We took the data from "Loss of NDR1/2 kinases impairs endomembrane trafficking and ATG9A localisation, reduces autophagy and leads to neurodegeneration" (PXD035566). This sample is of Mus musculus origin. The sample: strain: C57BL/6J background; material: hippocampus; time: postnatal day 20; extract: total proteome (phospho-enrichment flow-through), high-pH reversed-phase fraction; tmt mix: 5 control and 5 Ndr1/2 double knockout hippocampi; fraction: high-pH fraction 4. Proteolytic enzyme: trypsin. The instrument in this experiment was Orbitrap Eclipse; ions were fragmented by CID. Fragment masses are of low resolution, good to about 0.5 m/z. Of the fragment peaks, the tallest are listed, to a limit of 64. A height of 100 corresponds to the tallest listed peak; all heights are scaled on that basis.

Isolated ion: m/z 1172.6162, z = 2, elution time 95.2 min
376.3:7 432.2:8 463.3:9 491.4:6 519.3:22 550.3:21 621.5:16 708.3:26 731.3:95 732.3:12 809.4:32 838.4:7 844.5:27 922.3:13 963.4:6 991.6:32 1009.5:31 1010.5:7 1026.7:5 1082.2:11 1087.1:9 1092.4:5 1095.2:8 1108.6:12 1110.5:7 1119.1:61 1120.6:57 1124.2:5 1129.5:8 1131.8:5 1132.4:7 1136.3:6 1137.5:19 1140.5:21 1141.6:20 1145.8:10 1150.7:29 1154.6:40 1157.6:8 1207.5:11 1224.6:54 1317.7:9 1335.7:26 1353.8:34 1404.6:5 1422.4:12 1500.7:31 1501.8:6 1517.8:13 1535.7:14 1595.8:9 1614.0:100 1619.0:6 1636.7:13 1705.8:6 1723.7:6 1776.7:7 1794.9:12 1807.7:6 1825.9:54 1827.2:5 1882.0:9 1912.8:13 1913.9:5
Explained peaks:
* 376.3 = y1+ +K[+229.1629]
* 463.3 = y2+ +S
* 550.3 = y3+ +S
* 621.5 = y4+ +A
* 708.3 = y5+ +S
* 809.4 = y6+ +T
* 922.3 = y7+ +L
* 1009.5 = y8+ +S
* 1137.5 = y9+ +Q
* 1224.6 = y10+ +S
* 1353.8 = y11+ +E
* 1500.7 = y12+ +F
* 1614.0 = y13+ +L
* 1825.9 = y15+ +PD
* 1912.8 = y16+ +S
* 432.2 = b2+ +[+229.1629]-TT
* 519.3 = b3+ +S
* 731.3 = b5+ +PD
* 844.5 = b6+ +L
* 991.6 = b7+ +F
* 1120.6 = b8+ +E
* 1207.5 = b9+ +S
* 1335.7 = b10+ +Q
* 1535.7 = b12+ +SL
* 1636.7 = b13+ +T
* 1723.7 = b14+ +S
* 1794.9 = b15+ +A
* 1882.0 = b16+ +S
* 1595.8 = y13-H2O+
* 1807.7 = y15-H2O+
* 1317.7 = b10-H2O+
* 1404.6 = b11-H2O+
* 1517.8 = b12-H2O+
* 1619.0 = b13-H2O+
* 1705.8 = b14-H2O+
* 1776.7 = b15-H2O+
* 491.4 = a3+
* 963.4 = a7+
* 1092.4 = a8+
* 732.3 = b5+ 13C
* 1010.5 = y8+ 13C
* 1501.8 = y12+ 13C
* 1913.9 = y16+ 13C
Sequences that fit: {"[+229.1629]-TTSPDLFESQSLTSASSK[+229.1629]": "very strong, 99%"}
Modified residues: a TMT 6/10/11-plex tag on the N-terminus and a TMT 6/10/11-plex tag on K18; Elemental formula: C95[13C]8H168N22[15N]2O37; Calculated mass: 2343.2211 Da; Mass error: -1.4 ppm; From protein: Epsin-2 (Epn2, Q8CHU3); Observed mass: 2343.218 Da; Residues the ladder does not order: T1-T2, P4-D5